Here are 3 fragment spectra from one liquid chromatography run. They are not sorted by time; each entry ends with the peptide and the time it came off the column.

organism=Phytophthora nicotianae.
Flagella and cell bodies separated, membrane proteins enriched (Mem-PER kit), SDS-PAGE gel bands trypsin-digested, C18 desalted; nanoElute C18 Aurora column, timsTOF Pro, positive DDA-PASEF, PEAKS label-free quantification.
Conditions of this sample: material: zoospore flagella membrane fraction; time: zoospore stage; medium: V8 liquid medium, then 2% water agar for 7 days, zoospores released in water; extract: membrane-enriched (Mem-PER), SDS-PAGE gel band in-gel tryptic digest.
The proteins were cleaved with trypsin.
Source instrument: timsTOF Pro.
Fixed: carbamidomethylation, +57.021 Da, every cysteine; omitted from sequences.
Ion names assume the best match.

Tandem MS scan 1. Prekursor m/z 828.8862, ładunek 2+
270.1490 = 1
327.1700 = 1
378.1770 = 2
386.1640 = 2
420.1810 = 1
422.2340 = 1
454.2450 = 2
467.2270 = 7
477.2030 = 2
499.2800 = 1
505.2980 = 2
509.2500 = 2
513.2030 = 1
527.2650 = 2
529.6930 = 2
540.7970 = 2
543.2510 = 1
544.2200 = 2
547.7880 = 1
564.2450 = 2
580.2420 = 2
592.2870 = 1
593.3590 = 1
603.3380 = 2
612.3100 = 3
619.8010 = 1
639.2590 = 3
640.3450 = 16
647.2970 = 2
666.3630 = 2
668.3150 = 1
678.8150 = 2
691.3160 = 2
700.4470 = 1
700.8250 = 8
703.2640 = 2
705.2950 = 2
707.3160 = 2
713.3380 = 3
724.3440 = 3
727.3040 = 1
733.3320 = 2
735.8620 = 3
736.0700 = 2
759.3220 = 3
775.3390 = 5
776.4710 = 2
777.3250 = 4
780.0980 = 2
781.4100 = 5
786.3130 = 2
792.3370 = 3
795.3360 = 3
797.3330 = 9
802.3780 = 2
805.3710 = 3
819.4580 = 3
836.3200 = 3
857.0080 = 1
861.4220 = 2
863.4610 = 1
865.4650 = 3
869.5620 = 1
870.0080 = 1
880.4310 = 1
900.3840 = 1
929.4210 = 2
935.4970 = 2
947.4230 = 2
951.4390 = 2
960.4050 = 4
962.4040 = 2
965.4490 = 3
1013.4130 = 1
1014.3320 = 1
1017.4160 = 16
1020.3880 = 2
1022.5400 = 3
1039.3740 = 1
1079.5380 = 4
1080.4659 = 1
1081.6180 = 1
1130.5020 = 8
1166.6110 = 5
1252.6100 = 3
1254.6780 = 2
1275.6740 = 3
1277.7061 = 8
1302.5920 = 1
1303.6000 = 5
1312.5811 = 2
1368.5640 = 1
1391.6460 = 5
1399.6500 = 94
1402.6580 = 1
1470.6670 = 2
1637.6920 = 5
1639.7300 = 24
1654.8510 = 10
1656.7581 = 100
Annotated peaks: 509.2500 b(5)-H2O; 527.2650 b(5); 639.2590 y(5); 640.3450 b(6); 691.3160 y(13)-H2O++; 733.3320 y(7)-CH4SO; 797.3330 y(7); 960.4050 y(8); 1017.4160 y(9); 1130.5020 y(10); 1302.5920 y(12); 1399.6500 y(13); 1470.6670 y(14); 1656.7581 precursor
Top hit: WAPTAIGYSAQGM(+15.99)CK
Assignment confidence: confident
Other contenders: n/a
RT: 23.1 min

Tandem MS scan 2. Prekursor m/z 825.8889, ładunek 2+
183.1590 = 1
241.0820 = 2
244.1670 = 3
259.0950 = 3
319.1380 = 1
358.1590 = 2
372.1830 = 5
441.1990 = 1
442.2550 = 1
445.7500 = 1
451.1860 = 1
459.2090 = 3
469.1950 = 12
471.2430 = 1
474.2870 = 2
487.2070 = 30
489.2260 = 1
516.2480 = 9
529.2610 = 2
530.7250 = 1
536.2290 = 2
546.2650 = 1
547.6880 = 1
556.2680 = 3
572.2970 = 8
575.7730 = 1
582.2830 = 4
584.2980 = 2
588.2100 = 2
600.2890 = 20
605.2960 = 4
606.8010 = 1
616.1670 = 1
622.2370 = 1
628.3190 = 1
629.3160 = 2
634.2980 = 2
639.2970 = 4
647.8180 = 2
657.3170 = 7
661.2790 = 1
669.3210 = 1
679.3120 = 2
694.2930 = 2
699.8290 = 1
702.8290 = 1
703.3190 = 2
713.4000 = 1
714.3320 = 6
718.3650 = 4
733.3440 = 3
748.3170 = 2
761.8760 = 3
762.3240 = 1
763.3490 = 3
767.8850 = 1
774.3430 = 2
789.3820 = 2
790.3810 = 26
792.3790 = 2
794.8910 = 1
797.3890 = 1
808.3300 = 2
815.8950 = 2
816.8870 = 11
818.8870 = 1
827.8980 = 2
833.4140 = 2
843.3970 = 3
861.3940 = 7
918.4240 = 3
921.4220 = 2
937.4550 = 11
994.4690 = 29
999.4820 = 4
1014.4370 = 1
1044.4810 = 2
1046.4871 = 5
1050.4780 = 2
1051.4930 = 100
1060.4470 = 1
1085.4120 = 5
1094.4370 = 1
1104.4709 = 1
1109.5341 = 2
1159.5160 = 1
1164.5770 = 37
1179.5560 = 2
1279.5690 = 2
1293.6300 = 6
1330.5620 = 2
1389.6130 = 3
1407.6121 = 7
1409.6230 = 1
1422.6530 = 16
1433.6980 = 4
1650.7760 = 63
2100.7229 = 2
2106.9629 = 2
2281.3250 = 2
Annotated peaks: 241.0820 int. EE-H2O; 244.1670 y(2); 259.0950 int. EE; 358.1590 b(3); 459.2090 a(4); 469.1950 b(4)-H2O; 471.2430 int. VEEI; 487.2070 b(4); 489.2260 y(9)-NH3++; 572.2970 a(5); 582.2830 b(5)-H2O; 600.2890 b(5); 605.2960 y(5); 629.3160 a(6); 639.2970 b(6)-H2O; 657.3170 b(6); 702.8290 y(13)-H2O++; 703.3190 y(13)-NH3++; 714.3320 b(7); 733.3440 y(6); 790.3810 y(7); 816.8870 precursor-H2O++; 843.3970 b(8)-H2O; 861.3940 b(8); 918.4240 b(9); 937.4550 y(8); 994.4690 y(9); 1046.4871 b(10); 1051.4930 y(10); 1159.5160 b(11)-H2O; 1164.5770 y(11); 1293.6300 y(12); 1389.6130 b(13)-H2O; 1407.6121 b(13); 1422.6530 y(13); 1650.7760 precursor
Top hit: EVEEIGGFGQMTQ(+0.98)PK
Assignment confidence: fairly confident
Other contenders: n/a
RT: 27.8 min

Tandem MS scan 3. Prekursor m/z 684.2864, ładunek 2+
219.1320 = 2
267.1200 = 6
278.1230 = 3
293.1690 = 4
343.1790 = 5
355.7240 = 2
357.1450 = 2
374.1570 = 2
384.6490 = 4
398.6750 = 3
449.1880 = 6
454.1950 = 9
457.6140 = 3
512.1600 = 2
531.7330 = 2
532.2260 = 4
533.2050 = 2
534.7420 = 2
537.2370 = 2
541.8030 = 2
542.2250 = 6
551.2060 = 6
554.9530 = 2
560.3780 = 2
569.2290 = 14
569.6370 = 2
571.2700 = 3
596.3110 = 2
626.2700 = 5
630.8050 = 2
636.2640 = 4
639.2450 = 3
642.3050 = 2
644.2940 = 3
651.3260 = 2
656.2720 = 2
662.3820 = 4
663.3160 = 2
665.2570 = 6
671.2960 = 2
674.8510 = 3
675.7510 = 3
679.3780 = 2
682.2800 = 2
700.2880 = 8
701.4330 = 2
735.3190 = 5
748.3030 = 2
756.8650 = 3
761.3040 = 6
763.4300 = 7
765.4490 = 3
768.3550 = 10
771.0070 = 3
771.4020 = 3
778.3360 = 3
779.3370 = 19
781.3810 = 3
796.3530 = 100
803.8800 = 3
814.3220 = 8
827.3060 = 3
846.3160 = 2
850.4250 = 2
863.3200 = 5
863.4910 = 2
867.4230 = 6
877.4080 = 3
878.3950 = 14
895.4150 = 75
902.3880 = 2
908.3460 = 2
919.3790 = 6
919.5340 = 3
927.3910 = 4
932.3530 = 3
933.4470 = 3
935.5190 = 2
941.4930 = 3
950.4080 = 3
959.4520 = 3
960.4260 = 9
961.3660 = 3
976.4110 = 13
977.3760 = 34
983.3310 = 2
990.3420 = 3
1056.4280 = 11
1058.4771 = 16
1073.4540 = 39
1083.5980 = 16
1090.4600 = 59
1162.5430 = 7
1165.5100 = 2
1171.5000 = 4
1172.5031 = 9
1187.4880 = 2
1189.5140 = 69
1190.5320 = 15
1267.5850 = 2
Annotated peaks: 267.1200 a(2); 278.1230 y(2); 357.1450 int. GPSD; 374.1570 b(3)-H2O; 449.1880 b(4); 454.1950 int. PGPSD; 748.3030 b(7); 863.3200 b(8); 919.3790 y(8); 976.4110 y(9); 977.3760 b(9); 1056.4280 y(10)-NH3; 1073.4540 y(10); 1090.4600 b(10); 1171.5000 b(11)-H2O; 1172.5031 b(11)-NH3; 1187.4880 y(11)-NH3; 1189.5140 b(11)
Top hit: YMPGPSDDNLVC
Assignment confidence: confident
Other contenders: n/a
RT: 28.4 min